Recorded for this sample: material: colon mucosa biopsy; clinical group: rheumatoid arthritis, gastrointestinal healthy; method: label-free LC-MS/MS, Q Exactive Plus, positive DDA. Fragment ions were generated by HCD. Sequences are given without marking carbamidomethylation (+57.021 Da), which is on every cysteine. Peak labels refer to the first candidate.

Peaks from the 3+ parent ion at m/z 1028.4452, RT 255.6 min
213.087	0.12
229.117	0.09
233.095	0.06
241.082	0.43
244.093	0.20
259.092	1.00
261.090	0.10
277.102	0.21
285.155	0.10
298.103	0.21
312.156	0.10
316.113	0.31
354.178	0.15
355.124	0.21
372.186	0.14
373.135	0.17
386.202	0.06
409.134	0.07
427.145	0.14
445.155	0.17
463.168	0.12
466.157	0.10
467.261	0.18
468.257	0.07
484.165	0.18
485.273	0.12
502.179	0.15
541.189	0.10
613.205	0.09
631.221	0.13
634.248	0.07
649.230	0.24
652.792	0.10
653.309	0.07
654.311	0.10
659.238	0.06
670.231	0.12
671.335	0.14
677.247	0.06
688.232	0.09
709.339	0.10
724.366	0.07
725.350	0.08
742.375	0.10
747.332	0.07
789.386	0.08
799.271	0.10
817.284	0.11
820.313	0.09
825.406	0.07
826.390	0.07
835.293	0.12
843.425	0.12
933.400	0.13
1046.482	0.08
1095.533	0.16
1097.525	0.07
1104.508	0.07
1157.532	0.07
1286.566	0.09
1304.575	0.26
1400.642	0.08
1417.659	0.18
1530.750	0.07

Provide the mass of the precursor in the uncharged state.
With 1.00728 as the proton mass, (m/z − 1.00728) × 3 = 3082.314 Da.

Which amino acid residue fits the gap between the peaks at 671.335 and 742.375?
Between the peaks lies a gap of 71.040, matching alanine (A), for which the residue mass is 71.037.

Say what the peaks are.
277.102 is y2 +EE, 463.168 is y4 +GE, 649.230 is y6 +GE, 835.293 is y8 +GE, 285.155 is b3 +AVN, 372.186 is b4 +S, 485.273 is b5 +L, 671.335 is b7 +GE, 742.375 is b8 +A, 843.425 is b9 +T, 1104.508 is b11 +CT, 1304.575 is b13 +AE, 1417.659 is b14 +L, 1530.750 is b15 +I, 259.092 is y2-H2O, 445.155 is y4-H2O, 631.221 is y6-H2O, 817.284 is y8-H2O, 354.178 is b4-H2O, 467.261 is b5-H2O, 654.311 is b7-NH3, 724.366 is b8-H2O, 725.350 is b8-NH3, 825.406 is b9-H2O, 826.390 is b9-NH3, 1157.532 is b12-H2O, 1286.566 is b13-H2O, 1400.642 is b14-NH3, 229.117 is internal-VE, 233.095 is internal-TM, 244.093 is internal-GEG, 261.090 is internal-ME, 298.103 is internal-EEG-H2O, 316.113 is internal-EEG, 373.135 is internal-EGEG

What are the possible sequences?
AVNSLGEATCTAELIVETMEEGEGEGEEE (firm)

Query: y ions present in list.
y2, y4, y6 and y8.

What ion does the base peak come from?
m/z 259.092 represents y2-H2O, namely the last 2 residues (EE), charge 1+ after loss of water.

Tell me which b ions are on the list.
b3, b4, b5, b7, b8, b9, b11, b13, b14 and b15.

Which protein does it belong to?
Myosin light chain kinase, smooth muscle (MYLK, Q15746), residues 1884 to 1912.